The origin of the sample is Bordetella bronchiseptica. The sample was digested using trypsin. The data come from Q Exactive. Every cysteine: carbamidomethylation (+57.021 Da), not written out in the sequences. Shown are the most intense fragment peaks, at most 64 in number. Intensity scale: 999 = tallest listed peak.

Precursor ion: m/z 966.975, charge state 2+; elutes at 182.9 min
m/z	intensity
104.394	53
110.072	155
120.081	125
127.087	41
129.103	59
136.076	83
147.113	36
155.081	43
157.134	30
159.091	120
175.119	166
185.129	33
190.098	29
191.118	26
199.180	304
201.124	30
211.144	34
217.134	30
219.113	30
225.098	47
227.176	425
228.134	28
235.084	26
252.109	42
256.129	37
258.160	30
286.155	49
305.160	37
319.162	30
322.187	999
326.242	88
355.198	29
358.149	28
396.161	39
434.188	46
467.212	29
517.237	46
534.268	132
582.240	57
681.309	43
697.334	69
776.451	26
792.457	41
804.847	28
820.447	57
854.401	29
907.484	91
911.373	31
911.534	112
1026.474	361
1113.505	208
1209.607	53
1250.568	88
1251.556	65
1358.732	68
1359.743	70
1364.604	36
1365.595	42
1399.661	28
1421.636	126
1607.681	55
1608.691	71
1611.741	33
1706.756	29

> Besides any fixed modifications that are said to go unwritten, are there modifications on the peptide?
No, none to report.

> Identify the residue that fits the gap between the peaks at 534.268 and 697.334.
Peak-to-peak difference 163.066; matches tyrosine (Y), residue mass 163.063.

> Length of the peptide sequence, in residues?
16 amino acid residues.

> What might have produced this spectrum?
LIVWGNHSPTMYPDFR
Confidence: high

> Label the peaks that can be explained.
110.072 [imm(H)]; 120.081 [imm(F)]; 136.076 [imm(Y)]; 159.091 [imm(W)]; 175.119 [y1]; 199.180 [a2]; 225.098 [int HS]; 227.176 [b2]; 252.109 [int NH]; 258.160 [int VW-CO]; 286.155 [int VW]; 305.160 [y2-NH3]; 322.187 [y2]; 326.242 [b3]; 358.149 [int WGN]; 396.161 [int TMY]; 517.237 [y4-NH3]; 534.268 [y4]; 697.334 [y5]; 792.457 [a7]; 820.447 [b7]; 907.484 [b8]; 1026.474 [y8]; 1113.505 [y9]; 1250.568 [y10]; 1364.604 [y11]; 1399.661 [b12]; 1421.636 [y12]; 1607.681 [y13]; 1608.691 [y13 iso1]; 1611.741 [b14]; 1706.756 [y14]

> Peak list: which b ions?
b2, b3, b7, b8, b12 and b14.

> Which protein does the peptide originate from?
Malate dehydrogenase (mdh, Q7WD94), residues 184 to 199.

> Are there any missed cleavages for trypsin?
None.

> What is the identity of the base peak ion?
Ion y2 is the peak at m/z 322.187: the last 2 residues (FR), charge 1+.